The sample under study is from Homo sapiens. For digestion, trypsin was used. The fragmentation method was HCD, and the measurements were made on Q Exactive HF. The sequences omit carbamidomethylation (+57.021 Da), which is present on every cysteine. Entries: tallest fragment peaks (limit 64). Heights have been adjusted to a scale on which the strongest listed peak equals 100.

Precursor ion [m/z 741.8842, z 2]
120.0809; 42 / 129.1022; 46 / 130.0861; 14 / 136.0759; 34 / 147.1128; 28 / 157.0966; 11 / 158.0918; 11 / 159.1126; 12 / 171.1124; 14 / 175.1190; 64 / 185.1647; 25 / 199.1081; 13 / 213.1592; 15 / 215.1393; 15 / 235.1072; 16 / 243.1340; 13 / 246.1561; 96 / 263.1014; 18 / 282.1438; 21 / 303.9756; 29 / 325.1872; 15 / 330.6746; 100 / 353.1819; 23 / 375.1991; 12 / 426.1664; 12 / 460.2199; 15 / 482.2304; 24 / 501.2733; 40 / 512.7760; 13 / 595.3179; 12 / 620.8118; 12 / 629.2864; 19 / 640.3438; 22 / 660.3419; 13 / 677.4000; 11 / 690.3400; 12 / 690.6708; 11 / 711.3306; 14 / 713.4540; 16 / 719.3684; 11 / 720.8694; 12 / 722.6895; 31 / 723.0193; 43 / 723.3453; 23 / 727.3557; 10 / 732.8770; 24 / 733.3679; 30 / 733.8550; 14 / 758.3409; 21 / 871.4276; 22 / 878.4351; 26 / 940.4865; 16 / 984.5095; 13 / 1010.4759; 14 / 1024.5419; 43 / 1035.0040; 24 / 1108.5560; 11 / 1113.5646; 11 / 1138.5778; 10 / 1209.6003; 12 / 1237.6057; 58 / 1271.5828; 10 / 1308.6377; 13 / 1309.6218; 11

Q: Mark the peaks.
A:
175.1190  y1
246.1561  y2
375.1991  y3
660.3419  y5
501.2733  y8²⁺
282.1438  b3
353.1819  b4
482.2304  b5
1108.5560  b10
1237.6057  b11
1308.6377  b12
158.0918  y1-NH3
758.3409  y6-NH3
871.4276  y7-NH3
984.5095  y8-NH3
1113.5646  y9-NH3
325.1872  a4
732.8770  precursor-H2O²⁺
733.3679  precursor-NH3²⁺

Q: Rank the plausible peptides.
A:
1. [Gln->pyro-Glu]-QVAAELLDREEAR, 99%

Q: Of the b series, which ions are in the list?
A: b3, b4, b5, b10, b11 and b12.